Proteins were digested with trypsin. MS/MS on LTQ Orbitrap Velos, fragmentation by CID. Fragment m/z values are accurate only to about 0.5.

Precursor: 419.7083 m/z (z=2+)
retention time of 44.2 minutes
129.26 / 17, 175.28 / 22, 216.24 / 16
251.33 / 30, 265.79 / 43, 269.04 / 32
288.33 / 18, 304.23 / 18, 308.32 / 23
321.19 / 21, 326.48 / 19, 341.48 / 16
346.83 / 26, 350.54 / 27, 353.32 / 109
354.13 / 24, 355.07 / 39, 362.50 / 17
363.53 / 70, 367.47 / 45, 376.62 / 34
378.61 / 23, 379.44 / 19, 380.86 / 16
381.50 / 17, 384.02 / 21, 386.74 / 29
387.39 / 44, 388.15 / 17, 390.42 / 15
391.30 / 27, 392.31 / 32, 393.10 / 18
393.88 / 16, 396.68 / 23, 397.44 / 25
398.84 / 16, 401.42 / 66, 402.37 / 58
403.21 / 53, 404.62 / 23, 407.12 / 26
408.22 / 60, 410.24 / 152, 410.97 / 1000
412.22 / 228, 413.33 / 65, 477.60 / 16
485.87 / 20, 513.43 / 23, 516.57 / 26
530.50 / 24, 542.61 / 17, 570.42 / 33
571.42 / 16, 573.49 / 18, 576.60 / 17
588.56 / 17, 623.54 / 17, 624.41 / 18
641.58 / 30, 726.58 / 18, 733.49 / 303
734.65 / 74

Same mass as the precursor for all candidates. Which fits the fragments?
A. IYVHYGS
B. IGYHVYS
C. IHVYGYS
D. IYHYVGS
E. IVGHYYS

C fits best. In terms of matched b and y ions, the counts are 6 for A, 5 for B, 10 for C, 3 for D and 6 for E.

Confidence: highly likely
What each peak is:
ion	m/z
y3-18	308.32
p-18^2+	410.97
b4	513.43
b6	733.49
b6 M+1	734.65